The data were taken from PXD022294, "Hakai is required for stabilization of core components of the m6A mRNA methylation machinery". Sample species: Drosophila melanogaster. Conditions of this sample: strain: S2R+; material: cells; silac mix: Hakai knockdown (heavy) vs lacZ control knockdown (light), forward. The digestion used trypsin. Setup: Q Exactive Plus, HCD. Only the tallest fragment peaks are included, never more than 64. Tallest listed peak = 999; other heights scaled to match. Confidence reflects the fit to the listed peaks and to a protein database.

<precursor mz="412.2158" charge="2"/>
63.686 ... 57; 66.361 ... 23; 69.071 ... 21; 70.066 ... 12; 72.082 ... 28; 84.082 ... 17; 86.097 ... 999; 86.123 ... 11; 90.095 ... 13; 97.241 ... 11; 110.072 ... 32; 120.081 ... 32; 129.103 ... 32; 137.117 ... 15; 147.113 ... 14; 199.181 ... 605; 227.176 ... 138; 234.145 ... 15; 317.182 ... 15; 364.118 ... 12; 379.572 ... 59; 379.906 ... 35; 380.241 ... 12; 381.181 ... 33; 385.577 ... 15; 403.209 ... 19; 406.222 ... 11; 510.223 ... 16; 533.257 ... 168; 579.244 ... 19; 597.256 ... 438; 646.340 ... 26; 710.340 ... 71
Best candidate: IISEM[+15.9949]SK
Match confidence: secure, 99%
Modified residues: oxidation on M5
Molecular formula: C34H62N8O13S
Matched intensity: 87%
Cleavages seen: 6 of 6
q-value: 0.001
Precursor neutral mass: 822.417 Da
Order not shown by the fragments: none
Peak labels:
  84.082 imm(K-NH3)
  86.097 imm(L/I)
  129.103 y1-H2O
  147.113 y1
  199.181 a2
  227.176 b2
  234.145 y2
  317.182 y3-CH4SO
  364.118 int. SEM[+15.9949]
  381.181 y3
  403.209 parent-H2O++
  510.223 y4
  533.257 y5-CH4SO
  579.244 y5-H2O
  597.256 y5
  646.340 y6-CH4SO
  710.340 y6